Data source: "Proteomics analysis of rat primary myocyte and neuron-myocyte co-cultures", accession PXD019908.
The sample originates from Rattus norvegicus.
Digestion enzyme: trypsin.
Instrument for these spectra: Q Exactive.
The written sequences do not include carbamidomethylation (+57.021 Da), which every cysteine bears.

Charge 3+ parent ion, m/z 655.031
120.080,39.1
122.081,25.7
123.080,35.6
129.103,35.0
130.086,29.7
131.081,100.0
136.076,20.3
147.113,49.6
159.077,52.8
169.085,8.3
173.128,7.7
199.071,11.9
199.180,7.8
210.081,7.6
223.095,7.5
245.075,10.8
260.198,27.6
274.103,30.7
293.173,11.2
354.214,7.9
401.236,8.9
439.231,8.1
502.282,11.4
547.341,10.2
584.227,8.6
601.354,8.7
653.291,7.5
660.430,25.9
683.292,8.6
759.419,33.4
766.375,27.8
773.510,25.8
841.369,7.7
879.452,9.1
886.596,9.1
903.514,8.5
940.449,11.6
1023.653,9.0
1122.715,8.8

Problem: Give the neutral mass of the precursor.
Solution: In daltons, 1962.071, from (m/z − 1.00728) × 3.

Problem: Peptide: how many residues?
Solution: 18 residues in total.

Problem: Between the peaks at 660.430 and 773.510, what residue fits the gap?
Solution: For a gap of 113.080, the match is leucine or isoleucine (L/I), with residue mass 113.084.

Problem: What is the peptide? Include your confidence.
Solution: SADETTHVVHLILSSLLK
Probability: 99%

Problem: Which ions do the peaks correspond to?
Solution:
- 131.081: a(2)
- 159.077: b(2)
- 147.113: y(1)
- 129.103: y(1)-H2O
- 274.103: b(3)
- 130.086: y(1)-NH3
- 260.198: y(2)
- 660.430: y(6)
- 773.510: y(7)
- 940.449: b(9)
- 245.075: internal DE
- 547.341: y(5)
- 886.596: y(8)
- 1023.653: y(9)
- 401.236: internal ILSS
- 1122.715: y(10)
- 439.231: internal TTHV
- 841.369: b(8)

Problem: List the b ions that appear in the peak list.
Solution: b2, b3, b8 and b9.

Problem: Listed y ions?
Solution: y1, y2, y5, y6, y7, y8, y9 and y10.